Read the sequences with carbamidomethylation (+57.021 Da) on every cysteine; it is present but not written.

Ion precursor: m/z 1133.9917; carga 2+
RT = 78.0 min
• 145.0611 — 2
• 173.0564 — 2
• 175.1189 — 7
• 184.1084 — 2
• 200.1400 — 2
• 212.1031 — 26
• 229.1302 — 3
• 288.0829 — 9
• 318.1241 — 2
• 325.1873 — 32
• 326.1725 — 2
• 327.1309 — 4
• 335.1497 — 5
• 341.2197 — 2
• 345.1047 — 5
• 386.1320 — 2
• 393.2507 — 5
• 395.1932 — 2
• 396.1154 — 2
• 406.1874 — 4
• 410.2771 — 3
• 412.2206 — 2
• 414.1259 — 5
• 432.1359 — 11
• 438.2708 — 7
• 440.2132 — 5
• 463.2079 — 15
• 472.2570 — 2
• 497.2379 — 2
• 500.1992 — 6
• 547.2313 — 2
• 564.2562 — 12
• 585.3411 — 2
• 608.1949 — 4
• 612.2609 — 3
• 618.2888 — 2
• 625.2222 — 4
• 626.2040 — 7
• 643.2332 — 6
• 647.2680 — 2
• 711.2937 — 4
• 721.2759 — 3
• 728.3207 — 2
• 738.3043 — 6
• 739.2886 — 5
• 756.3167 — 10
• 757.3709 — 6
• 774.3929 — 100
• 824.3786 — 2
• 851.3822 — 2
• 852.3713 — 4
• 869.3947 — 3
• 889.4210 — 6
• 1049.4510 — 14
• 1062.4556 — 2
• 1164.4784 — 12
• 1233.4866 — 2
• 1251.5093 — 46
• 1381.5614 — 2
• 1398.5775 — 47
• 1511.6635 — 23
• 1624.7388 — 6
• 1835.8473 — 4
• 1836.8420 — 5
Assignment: SGN[Deamidated]GDPNLLFSDCDPLTGACR
Conf.: 99%
Competing matches: none close
Mods: deamidation on N3; Precursor error: +2.6 ppm; Share of listed intensity explained: 89%; Bonds covered: 15 of 20; Protein match: Laminin subunit alpha-5 (LAMA5, O15230); Protein's organism: Homo sapiens; Residues whose order the peaks leave open: S1-G2, N3-D5, P6-N7, P15-L16
Labelled peaks:
b2	145.0611
internal GN[Deamidated]	173.0564
y1	175.1189
internal PN-CO	184.1084
internal PN	212.1031
internal N[Deamidated]GD	288.0829
y2-NH3	318.1241
internal PNL	325.1873
internal DPL	326.1725
internal DPN	327.1309
y2	335.1497
internal NLL	341.2197
internal GN[Deamidated]GD	345.1047
y3	406.1874
b5-H2O	414.1259
b5	432.1359
internal PNLL	438.2708
internal DPNL	440.2132
y4	463.2079
y5-NH3	547.2313
y5	564.2562
internal PNLLF	585.3411
b7-H2O	625.2222
b7-NH3	626.2040
b7	643.2332
a8	728.3207
b8-H2O	738.3043
b8-NH3	739.2886
b8	756.3167
y7-NH3	757.3709
y7	774.3929
b9-H2O	851.3822
b9-NH3	852.3713
b9	869.3947
y8	889.4210
y9	1049.4510
y10	1164.4784
y11	1251.5093
y12-NH3	1381.5614
y12	1398.5775
y13	1511.6635
y14	1624.7388
y16	1835.8473
y16 13C	1836.8420

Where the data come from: The biological source of the sample is Homo sapiens. Sample conditions: clinical group: histologically normal; time: adult; material: gallbladder; extract: basic reversed-phase peptide fractionation; method: basic reversed-phase fractionation, LTQ Orbitrap Elite; fraction: 06. Dissociation method: HCD.